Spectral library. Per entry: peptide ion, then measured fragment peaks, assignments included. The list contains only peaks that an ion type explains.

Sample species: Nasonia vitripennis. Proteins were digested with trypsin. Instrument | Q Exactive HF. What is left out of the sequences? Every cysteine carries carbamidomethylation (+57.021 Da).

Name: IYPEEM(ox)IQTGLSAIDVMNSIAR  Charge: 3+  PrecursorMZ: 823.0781
175.118 21 y1
246.155 6 y2
249.158 36 a2
277.153 21 b2
446.269 11 y4
503.175 10 internal PEEM(ox)
503.250 5 b4
560.314 21 y5
616.260 6 internal PEEM(ox)I
691.352 53 y6
744.317 14 internal PEEM(ox)IQ
790.419 35 y7
817.395 12 p-NH3 3+
892.409 6 b7
905.448 100 y8
1018.530 45 y9
1071.543 5 y10-H2O
1089.563 21 y10
1121.524 5 b9
1176.588 35 y11
1291.620 5 b11
Conf.: 99%

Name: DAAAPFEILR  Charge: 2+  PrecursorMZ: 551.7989
84.045 5 immonium E-H2O
86.097 63 immonium L/I
88.040 2 a1
102.055 5 immonium E
115.087 2 internal AA-CO
120.081 22 immonium F
141.102 2 internal AP-CO
143.082 4 internal AA
159.076 23 a2
169.097 2 internal AP
175.118 15 y1
187.071 59 b2
199.180 5 internal IL-CO
217.134 5 internal PF-CO
227.176 4 internal IL
240.098 4 b3-H2O
245.129 4 internal PF
258.108 79 b3
288.203 2 y2
329.143 12 b4
374.169 4 internal PFE
387.728 27 y6 2+
401.285 5 y3
423.248 2 y7 2+
530.325 9 y4
677.396 11 y5
774.449 100 y6
845.485 16 y7
916.523 11 y8
Conf.: 99%